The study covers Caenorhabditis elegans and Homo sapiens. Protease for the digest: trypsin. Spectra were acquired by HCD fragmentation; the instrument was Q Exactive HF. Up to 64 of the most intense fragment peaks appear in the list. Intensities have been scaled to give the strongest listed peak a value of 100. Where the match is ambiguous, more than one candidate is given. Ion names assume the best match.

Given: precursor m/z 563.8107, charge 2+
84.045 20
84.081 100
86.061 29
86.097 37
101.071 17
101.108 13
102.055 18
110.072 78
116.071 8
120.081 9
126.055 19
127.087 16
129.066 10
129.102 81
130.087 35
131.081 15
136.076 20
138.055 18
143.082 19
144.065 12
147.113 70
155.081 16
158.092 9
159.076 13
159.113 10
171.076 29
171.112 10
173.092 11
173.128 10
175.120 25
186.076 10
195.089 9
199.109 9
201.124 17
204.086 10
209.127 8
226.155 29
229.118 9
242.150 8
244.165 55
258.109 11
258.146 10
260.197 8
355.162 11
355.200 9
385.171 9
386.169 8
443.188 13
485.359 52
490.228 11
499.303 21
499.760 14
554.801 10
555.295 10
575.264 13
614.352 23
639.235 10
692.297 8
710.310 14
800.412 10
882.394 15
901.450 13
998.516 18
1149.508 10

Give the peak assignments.
y1 (147.113) | y2 (260.197) | y5 (614.352) | y7 (800.412) | y9 (998.516) | y9++ (499.760) | b2 (226.155) | y1-H2O (129.102) | y1-NH3 (130.087) | b2-NH3 (209.127) | a1 (101.108) | precursor-H2O++ (554.801) | precursor-NH3++ (555.295) | int(PEQ) (355.162) | int(PTGE) (385.171) | immonium E-H2O (84.045) | immonium K-NH3 (84.081) | immonium L/I (86.097) | immonium Q (101.071) | immonium E (102.055)

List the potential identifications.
{"KPTGEPEQIK": "confident"}

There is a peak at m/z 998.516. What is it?
The ion y9 accounts for m/z 998.516: the last 9 residues (PTGEPEQIK), charge 1+.

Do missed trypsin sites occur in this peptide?
No, none.